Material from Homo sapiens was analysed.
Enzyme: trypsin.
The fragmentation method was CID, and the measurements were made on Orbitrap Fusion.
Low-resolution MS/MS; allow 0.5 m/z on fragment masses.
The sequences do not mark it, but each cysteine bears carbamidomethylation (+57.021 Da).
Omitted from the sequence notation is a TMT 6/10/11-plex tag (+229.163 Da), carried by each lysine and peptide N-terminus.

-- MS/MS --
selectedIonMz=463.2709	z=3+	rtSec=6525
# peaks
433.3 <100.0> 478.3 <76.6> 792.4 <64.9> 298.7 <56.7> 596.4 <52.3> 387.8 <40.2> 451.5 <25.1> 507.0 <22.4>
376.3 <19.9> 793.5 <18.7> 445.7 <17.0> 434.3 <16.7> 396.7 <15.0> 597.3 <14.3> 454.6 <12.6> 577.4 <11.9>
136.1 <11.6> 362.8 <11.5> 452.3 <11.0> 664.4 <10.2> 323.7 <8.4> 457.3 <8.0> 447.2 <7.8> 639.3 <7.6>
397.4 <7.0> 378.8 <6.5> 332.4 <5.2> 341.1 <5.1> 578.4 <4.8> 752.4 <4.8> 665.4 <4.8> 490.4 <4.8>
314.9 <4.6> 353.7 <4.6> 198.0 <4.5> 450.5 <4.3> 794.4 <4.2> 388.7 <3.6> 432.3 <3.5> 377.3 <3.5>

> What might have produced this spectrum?
LFSSQYGK
Conf.: confident
Other candidates: none in contention

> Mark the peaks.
{"y2": 433.3, "b6(2+)": 478.3, "b5": 792.4, "y3(2+)": 298.7, "y3": 596.4, "b5-H2O(2+)": 387.8, "b7(2+)": 507.0, "y1": 376.3, "b5+i": 793.5, "y2+i": 434.3, "b5(2+)": 396.7, "y3+i": 597.3, "b3": 577.4, "imm Y": 136.1, "y4(2+)": 362.8, "b4": 664.4, "b4-H2O(2+)": 323.7, "precursor-H2O(3+)": 457.3, "b4+i": 665.4, "b2": 490.4, "y1+i": 377.3}

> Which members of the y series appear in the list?
y1, y2, y3 and y4.

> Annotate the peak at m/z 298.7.
For m/z 298.7, the assignment is y3(2+): the last 3 residues (YGK), charge 2+.